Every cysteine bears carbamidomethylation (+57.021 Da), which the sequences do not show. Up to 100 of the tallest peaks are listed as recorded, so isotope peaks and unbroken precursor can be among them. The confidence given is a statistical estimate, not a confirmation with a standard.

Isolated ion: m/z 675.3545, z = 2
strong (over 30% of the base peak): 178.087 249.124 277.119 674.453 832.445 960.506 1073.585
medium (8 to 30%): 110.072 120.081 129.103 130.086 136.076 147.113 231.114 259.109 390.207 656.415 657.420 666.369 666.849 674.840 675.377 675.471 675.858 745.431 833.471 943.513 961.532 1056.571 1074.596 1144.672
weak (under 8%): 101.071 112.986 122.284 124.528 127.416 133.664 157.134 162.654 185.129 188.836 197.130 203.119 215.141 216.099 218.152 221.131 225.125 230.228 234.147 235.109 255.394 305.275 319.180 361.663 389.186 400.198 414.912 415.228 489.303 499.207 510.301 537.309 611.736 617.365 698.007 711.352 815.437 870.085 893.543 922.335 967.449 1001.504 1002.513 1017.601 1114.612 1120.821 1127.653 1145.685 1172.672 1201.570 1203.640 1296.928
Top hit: [+42.0106]-YALQSQQRWK
Posterior probability: 90%
Modifications: acetylation on the N-terminus; Elemental formula: C61H92N18O17; Theoretical neutral mass: 1348.6888 Da; Mass error: +4.2 ppm; Matched intensity: 47%; Cleavages seen: 4 of 9; Source protein: 3-ketoacyl-CoA thiolase, mitochondrial (ACAA2, P42765); Position in protein: 182-191; Protein's organism: Homo sapiens; Measured neutral mass: 1348.694 Da; Residues the ladder does not order: Y1-A2, S5-W9
Marked peaks: 101.071 (imm. Q) | 129.103 (y1-H2O) | 130.086 (y1-NH3) | 136.076 (imm. Y) | 147.113 (y1) | 157.134 (AL-CO internal) | 178.087 (a1) | 185.129 (AL internal) | 216.099 (QS internal) | 249.124 (a2) | 259.109 (b2-H2O) | 277.119 (b2) | 390.207 (b3) | 832.445 (y6) | 960.506 (y7) | 1056.571 (y8-NH3) | 1073.585 (y8) | 1074.596 (y8 iso1)

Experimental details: The material is from Homo sapiens. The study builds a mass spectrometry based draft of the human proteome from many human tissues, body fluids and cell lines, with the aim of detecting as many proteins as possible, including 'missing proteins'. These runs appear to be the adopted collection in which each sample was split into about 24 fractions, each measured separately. Proteins were digested with trypsin. The experiment used HCD for fragmentation.